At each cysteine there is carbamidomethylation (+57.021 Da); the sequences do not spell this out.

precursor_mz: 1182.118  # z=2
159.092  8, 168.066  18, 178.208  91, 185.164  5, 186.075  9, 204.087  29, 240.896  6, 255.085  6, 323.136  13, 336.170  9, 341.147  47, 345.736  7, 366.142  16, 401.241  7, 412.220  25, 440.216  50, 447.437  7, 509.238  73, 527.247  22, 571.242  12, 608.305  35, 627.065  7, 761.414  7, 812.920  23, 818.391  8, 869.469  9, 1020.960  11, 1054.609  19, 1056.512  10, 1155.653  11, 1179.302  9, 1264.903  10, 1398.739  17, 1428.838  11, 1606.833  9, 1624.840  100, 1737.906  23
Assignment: (pyro)-QTQVSVLPEGGETPLFKQFFK
Match confidence: 90%
Close rivals: nothing close
Molecular formula: C111H167N25O32 | Explained intensity: 61% | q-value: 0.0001 | Residues the ladder does not order: Q1-Q3, P8-E9, G10-E12, P14-K21
Ions assigned: {"b_3-H2O": 323.14, "b_3": 341.15, "a_4": 412.22, "b_4": 440.22, "b_5-H2O": 509.24, "b_5": 527.25, "b_6-H2O": 608.31, "y_14 2+": 812.92, "y_15 2+": 869.47, "y_8": 1054.61, "y_9": 1155.65, "y_12": 1398.74, "y_14-H2O": 1606.83, "y_14": 1624.84, "y_15": 1737.91}

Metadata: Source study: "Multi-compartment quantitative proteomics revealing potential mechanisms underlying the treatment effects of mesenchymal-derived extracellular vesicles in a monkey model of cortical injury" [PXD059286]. The specimen is from Macaca mulatta. Protease used: trypsin. Acquisition details: instrument Orbitrap Fusion Lumos, fragmentation HCD.